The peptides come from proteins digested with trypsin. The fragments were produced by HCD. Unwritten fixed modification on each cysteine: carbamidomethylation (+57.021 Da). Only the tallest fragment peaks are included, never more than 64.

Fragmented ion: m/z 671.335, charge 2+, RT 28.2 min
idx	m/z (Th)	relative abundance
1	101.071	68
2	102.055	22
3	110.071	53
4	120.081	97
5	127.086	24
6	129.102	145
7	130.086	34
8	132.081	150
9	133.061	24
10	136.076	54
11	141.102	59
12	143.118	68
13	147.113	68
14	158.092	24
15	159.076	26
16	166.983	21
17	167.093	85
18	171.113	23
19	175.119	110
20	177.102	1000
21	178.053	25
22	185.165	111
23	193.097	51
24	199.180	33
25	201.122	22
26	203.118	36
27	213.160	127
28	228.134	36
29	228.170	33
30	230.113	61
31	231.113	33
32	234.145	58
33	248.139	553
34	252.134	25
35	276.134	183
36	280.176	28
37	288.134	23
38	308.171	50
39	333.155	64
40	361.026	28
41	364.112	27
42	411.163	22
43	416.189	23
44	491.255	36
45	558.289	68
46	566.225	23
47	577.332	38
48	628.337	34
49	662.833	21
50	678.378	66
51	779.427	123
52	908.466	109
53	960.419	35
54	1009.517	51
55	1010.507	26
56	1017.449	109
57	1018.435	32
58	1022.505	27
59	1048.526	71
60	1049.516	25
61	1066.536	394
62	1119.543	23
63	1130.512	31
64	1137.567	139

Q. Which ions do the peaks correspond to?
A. [(175.119, "y1 +R"), (577.332, "y5"), (678.378, "y6 +T"), (779.427, "y7 +T"), (908.466, "y8 +E"), (1009.517, "y9 +T"), (1066.536, "y10 +G"), (1137.567, "y11 +A"), (276.134, "b3 +FGA"), (333.155, "b4 +G"), (158.092, "y1-17"), (1048.526, "y10-18"), (1049.516, "y10-17"), (416.189, "b5-18"), (177.102, "a2"), (248.139, "a3"), (159.076, "internal-GT"), (230.113, "internal-AGT"), (102.055, "immonium E"), (120.081, "immonium F")]

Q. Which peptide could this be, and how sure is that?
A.
* FGAGTETTSTTLR, probability 99%

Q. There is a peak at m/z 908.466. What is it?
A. m/z 908.466 represents y8, namely the last 8 residues (ETTSTTLR), charge 1+.

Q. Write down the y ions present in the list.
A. y1, y5, y6, y7, y8, y9, y10 and y11.